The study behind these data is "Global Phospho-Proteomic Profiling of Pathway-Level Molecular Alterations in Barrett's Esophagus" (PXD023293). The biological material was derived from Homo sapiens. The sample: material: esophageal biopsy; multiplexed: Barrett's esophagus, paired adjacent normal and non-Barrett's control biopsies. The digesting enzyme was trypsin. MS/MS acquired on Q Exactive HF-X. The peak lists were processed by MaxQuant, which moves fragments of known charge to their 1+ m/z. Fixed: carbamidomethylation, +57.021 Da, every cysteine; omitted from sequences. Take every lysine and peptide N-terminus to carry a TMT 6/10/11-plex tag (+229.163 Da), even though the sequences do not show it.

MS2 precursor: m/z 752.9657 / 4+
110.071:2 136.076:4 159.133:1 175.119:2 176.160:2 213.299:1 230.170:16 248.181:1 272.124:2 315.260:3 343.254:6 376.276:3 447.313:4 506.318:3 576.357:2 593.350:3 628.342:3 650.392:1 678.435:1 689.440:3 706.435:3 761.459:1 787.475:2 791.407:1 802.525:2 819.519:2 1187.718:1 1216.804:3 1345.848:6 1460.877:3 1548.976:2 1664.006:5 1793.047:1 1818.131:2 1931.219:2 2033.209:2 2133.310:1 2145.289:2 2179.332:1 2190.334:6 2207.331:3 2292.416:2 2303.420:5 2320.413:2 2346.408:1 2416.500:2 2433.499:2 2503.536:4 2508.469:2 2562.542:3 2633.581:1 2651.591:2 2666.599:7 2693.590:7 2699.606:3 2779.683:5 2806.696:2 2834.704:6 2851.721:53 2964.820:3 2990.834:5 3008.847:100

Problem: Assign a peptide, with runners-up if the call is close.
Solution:
- LYSILGTTLKDEGKLLEAK	secure, 99%

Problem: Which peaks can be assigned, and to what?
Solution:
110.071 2 unassigned
136.076 4 imm. Y
159.133 1 unassigned
175.119 2 unassigned
176.160 2 unassigned
213.299 1 unassigned
230.170 16 tag ion
248.181 1 unassigned
272.124 2 unassigned
315.260 3 a1+
343.254 6 b1+
376.276 3 y1+
447.313 4 y2+
506.318 3 b2+
576.357 2 y3+
593.350 3 b3+
628.342 3 unassigned
650.392 1 unassigned
678.435 1 a4+
689.440 3 y4+
706.435 3 b4+
761.459 1 unassigned
787.475 2 unassigned
791.407 1 unassigned
802.525 2 y5+
819.519 2 b5+
1187.718 1 unassigned
1216.804 3 y7+
1345.848 6 y8+
1460.877 3 y9+
1548.976 2 b10+
1664.006 5 b11+
1793.047 1 b12+
1818.131 2 y10+
1931.219 2 y11+
2033.209 2 unassigned
2133.310 1 y13+
2145.289 2 unassigned
2179.332 1 a14+
2190.334 6 y14+
2207.331 3 b14+
2292.416 2 a15+
2303.420 5 y15+
2320.413 2 b15+
2346.408 1 unassigned
2416.500 2 y16+
2433.499 2 b16+
2503.536 4 y17+
2508.469 2 unassigned
2562.542 3 b17+
2633.581 1 b18+
2651.591 2 unassigned
2666.599 7 y18+
2693.590 7 unassigned
2699.606 3 unassigned
2779.683 5 unassigned
2806.696 2 unassigned
2834.704 6 unassigned
2851.721 53 unassigned
2964.820 3 unassigned
2990.834 5 unassigned
3008.847 100 prec+

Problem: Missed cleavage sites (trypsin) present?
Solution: 2 found, after K10 and K14.

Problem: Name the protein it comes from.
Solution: WD repeat-containing protein 1 (WDR1, O75083), residues 471 to 489.